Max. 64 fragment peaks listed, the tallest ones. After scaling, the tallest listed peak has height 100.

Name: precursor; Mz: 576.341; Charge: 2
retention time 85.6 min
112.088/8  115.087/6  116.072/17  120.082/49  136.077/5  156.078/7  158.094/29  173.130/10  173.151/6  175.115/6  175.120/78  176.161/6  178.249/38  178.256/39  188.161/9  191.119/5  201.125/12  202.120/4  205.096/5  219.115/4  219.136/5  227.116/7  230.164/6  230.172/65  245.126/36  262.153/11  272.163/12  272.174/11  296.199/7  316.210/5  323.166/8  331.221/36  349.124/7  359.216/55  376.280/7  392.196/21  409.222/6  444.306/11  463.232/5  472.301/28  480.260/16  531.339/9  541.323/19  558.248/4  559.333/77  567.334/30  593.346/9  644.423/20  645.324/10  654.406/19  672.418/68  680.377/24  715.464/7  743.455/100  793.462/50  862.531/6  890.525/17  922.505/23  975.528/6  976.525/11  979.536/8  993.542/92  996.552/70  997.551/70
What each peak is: b5 at 743.455 | y1 at 175.120 | b3 at 559.333 | b4 at 672.418 | intact tag at 230.172 | b1 at 359.216 | y7 at 793.462 | imm. F at 120.082 | a1 at 331.221 | y2-NH3 at 245.126 | precursor-H2O^2 at 567.334 | y1-NH3 at 158.094 | b2 at 472.301 | y6 at 680.377 | y3-NH3 at 392.196 | a4 at 644.423 | b3-H2O at 541.323 | b4-H2O at 654.406 | b6 at 890.525 | y4 at 480.260 | int SIA at 272.163 | int IS at 201.125 | a2 at 444.306 | y2 at 262.153 | int IS-CO at 173.130 | a3 at 531.339 | y5 at 593.346 | imm. R-NH3 at 112.088 | a5 at 715.464 | a6 at 862.531 | y3 at 409.222 | int AF-CO at 191.119 | y4-NH3 at 463.232 | int AF at 219.115
Likeliest peptide: [TMT6plex]-EISIAFSR [99%]
Mods: a TMT 6/10/11-plex tag on the N-terminus | Molecular formula: C49[13C]4H87N12[15N]O15 | Calculated mass: 1150.6549 Da | Bonds covered: 7 of 7 | Observed mass: 1150.667 Da | Order not shown by the fragments: none

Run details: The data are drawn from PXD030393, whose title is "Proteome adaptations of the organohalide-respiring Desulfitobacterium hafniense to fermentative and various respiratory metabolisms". The sample originates from Desulfitobacterium hafniense DCB-2. Sample details: strain: DCB-2; material: cells; extract: OFF-Gel peptide fraction; fraction: 08. Proteins were digested with trypsin. Fragment spectra were generated by HCD and measured on Orbitrap Fusion Lumos.